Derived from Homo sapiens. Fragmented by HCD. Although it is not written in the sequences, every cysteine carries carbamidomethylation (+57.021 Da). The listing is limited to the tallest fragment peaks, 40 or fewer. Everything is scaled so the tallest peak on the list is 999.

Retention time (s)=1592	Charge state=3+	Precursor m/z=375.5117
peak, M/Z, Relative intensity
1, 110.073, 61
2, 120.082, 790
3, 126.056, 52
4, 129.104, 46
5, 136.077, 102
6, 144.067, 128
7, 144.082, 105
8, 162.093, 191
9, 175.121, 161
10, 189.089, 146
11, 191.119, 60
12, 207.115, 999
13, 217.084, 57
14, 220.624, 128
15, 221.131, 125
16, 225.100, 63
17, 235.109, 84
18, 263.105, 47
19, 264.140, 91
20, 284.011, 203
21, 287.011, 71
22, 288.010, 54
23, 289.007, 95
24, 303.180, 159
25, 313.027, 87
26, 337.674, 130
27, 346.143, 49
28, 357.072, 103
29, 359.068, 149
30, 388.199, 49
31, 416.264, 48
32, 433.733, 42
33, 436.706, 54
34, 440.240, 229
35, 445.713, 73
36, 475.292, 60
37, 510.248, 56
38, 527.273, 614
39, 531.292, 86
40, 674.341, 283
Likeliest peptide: SFDTFSHQR (99%)
Mods: none; Formula: C49H69N15O16; Mass error: +7.6 ppm; Matched intensity: 70%; Organism: Homo sapiens; Stretches of unproven order: S1-F2
Labelled peaks:
- imm(H), 110.07
- imm(F), 120.08
- y1, 175.12
- internal-DT-CO, 189.09
- a2, 207.12
- internal-DT, 217.08
- y3++, 220.62
- internal-SH, 225.10
- b2, 235.11
- internal-FD, 263.11
- y4++, 264.14
- y2, 303.18
- y5++, 337.67
- y6++, 388.20
- y7-H2O++, 436.71
- y3, 440.24
- y7++, 445.71
- y4-NH3, 510.25
- y4, 527.27
- y5, 674.34